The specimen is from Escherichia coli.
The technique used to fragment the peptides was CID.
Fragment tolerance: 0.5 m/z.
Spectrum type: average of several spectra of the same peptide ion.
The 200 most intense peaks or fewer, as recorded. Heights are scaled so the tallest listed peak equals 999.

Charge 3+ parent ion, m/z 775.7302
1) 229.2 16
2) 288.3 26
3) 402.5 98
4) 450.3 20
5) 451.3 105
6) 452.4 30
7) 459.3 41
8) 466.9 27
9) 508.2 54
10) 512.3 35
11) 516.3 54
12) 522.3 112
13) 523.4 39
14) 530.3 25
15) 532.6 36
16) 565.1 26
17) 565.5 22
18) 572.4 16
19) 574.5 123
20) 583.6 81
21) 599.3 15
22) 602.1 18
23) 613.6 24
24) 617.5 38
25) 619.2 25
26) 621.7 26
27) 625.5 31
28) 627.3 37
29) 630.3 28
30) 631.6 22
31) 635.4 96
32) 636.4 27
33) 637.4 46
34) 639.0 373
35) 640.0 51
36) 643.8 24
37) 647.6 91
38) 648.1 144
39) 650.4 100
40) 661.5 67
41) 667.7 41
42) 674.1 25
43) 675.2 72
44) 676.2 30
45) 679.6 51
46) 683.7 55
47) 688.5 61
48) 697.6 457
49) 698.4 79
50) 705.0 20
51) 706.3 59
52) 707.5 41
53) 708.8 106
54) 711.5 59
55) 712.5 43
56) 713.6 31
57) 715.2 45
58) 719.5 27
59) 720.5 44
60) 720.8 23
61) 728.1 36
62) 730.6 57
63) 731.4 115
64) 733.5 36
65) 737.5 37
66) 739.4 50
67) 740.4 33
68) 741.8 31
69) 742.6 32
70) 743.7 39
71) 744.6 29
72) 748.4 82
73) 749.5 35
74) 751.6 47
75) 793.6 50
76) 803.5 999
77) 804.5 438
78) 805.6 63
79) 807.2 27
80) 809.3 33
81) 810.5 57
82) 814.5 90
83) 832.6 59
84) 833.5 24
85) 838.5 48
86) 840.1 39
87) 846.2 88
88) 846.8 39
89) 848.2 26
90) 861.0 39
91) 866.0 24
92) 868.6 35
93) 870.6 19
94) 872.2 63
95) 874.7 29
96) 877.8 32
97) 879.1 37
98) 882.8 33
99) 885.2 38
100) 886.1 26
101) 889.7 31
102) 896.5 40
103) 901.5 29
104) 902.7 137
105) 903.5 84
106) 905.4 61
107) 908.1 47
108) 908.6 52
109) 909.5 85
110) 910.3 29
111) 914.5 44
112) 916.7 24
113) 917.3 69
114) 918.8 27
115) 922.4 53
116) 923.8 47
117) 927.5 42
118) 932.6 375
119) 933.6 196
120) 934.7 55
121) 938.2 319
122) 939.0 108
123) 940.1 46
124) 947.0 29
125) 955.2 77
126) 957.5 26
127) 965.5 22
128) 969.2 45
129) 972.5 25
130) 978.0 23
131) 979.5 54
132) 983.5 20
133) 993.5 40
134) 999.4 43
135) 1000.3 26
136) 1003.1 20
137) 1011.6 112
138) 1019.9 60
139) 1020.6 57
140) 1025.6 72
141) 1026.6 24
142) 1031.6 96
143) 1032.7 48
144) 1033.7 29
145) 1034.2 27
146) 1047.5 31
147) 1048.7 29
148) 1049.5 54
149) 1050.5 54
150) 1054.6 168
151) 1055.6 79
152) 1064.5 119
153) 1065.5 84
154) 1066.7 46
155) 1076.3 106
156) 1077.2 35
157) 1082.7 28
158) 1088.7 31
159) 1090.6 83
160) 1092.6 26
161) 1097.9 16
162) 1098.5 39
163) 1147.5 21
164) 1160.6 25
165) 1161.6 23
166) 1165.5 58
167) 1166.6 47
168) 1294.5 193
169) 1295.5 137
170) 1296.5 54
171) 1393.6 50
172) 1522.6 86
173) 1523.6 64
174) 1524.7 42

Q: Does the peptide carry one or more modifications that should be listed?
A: No modification to report.

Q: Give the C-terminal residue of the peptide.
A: That is arginine (R).

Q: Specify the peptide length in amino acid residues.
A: Residue count: 20.

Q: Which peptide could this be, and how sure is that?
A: IPTAEYQNFTEVEPALAYLR
How sure: very strong

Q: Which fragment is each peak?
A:
288.3  y2+
402.5  y7++ or b7++
451.3  y3+
452.4  y3+ isotope
512.3  b5+
522.3  y4+
523.4  y4+ isotope
574.5  b10-H2O++
583.6  b10++
635.4  y5+
636.4  y5+ isotope
639.0  b11-H2O++
648.1  b11++
697.6  b12++
803.5  y7+
804.5  y7+ isotope
846.2  b15++
902.7  b16++
914.5  y8-H2O+
932.6  y8+
933.6  y8+ isotope
938.2  b17++
1031.6  y9+
1032.7  y9+ isotope
1064.5  b9+
1065.5  b9+ isotope
1076.3  b19++
1160.6  y10+
1161.6  y10+ isotope
1165.5  b10+
1166.6  b10+ isotope
1294.5  b11+
1295.5  b11+ isotope
1393.6  b12+
1522.6  b13+
1523.6  b13+ isotope

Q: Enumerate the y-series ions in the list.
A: y2, y3, y4, y5, y7, y8, y9 and y10.